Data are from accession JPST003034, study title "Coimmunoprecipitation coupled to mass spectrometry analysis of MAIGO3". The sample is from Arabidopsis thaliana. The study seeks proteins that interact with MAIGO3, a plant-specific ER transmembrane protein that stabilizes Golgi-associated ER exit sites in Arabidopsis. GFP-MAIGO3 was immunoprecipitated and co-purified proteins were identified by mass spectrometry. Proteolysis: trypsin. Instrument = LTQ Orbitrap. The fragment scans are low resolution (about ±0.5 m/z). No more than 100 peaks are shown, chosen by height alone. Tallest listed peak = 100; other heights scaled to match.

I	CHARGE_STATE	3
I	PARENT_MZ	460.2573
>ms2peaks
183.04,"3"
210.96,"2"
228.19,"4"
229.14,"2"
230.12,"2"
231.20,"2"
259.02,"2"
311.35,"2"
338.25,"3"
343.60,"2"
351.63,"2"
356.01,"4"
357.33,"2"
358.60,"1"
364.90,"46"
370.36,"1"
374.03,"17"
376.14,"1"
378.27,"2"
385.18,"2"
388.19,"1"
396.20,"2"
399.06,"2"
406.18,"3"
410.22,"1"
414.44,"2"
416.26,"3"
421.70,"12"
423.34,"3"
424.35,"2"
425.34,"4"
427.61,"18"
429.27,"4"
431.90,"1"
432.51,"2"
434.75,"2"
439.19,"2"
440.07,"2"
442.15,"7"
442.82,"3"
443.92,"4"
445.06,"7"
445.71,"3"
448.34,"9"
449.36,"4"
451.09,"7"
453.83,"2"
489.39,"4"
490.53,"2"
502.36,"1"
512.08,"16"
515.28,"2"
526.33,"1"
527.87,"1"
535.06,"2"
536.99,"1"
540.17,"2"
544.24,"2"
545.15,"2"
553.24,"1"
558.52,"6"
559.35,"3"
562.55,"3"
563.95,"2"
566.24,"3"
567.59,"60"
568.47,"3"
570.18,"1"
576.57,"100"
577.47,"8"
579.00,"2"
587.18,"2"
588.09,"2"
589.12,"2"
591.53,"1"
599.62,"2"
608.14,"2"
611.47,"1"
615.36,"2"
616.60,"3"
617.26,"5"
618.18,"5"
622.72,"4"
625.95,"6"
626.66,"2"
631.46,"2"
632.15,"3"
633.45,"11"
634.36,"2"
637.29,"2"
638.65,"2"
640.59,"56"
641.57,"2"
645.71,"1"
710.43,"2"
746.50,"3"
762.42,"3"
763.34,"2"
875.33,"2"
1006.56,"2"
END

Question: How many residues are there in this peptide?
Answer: 11 residues in total.

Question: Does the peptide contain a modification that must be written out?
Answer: No, none to report.

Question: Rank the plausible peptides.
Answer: {"VKEFEEKLQTK": "99%"}

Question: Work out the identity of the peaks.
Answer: 489.39 [y4] | 746.50 [y6] | 374.03 [y6^2] | 512.08 [y8^2] | 576.57 [y9^2] | 640.59 [y10^2] | 427.61 [y10^3] | 228.19 [b2] | 357.33 [b3] | 633.45 [b5] | 762.42 [b6] | 364.90 [y6-H2O^2] | 567.59 [y9-H2O^2] | 421.70 [y10-H2O^3 or y10-NH3^3] | 490.53 [y4 isotope] | 634.36 [b5 isotope] | 763.34 [b6 isotope]

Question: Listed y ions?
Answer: y4, y6, y8, y9 and y10.